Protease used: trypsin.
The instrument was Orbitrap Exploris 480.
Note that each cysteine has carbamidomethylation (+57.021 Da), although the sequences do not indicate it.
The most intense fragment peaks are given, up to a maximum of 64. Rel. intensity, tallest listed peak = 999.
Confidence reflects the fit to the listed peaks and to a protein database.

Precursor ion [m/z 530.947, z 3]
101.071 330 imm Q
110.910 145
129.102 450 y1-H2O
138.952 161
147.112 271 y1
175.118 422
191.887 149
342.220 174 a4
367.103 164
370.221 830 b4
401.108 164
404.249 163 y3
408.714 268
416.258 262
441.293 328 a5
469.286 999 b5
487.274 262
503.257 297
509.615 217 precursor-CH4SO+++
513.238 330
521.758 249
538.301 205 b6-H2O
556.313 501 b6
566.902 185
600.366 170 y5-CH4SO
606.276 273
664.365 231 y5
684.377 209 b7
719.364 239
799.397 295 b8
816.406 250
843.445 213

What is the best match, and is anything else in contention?
RGGVVSQDQLM[Oxidation]KEK
Probability: 99%

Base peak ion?
The signal at m/z 469.286 is annotated b5: the first 5 residues (RGGVV), charge 1+.

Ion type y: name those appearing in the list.
y1, y3 and y5.

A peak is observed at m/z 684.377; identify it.
The peak at m/z 684.377 comes from b7, that is, the first 7 residues (RGGVVSQ), charge 1+.